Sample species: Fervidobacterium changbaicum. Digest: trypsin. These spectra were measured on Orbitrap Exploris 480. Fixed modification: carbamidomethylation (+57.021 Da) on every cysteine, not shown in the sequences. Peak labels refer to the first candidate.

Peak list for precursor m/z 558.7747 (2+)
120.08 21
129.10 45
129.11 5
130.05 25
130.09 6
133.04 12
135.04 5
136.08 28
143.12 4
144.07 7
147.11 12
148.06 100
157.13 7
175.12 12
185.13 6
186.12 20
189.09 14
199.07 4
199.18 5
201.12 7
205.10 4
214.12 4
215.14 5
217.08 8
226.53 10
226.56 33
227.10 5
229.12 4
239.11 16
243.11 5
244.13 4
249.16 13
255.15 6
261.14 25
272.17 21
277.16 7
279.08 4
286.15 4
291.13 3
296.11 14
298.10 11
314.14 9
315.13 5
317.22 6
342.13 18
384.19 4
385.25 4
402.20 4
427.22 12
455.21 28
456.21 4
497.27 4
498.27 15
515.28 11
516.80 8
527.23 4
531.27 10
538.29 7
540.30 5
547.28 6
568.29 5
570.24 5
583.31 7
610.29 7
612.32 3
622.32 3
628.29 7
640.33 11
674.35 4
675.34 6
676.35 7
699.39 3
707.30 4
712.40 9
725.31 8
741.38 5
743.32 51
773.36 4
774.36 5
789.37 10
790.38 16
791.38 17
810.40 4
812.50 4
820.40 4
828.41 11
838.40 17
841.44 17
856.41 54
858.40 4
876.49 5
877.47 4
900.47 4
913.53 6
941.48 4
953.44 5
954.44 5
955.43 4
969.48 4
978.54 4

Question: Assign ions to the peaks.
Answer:
* 148.06 = y1 +E
* 261.14 = y2 +I
* 900.47 = y8
* 217.08 = b2 +DT
* 402.20 = b4 +GK
* 628.29 = b6 +PE
* 743.32 = b7 +D
* 856.41 = b8 +L
* 969.48 = b9 +I
* 130.05 = y1-18
* 199.07 = b2-18
* 384.19 = b4-18
* 725.31 = b7-18
* 838.40 = b8-18
* 189.09 = a2
* 828.41 = a8
* 342.13 = internal-PED
* 455.21 = internal-PEDL
* 568.29 = internal-PEDLI

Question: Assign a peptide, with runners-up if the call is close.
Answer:
1) DTGKPEDLIE (99%)

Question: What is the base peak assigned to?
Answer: The m/z 148.06 peak is y1, meaning the last residue (E), charge 1+.

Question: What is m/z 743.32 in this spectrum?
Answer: Ion b7 is the peak at m/z 743.32: the first 7 residues (DTGKPED), charge 1+.

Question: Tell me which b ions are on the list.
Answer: b2, b4, b6, b7, b8 and b9.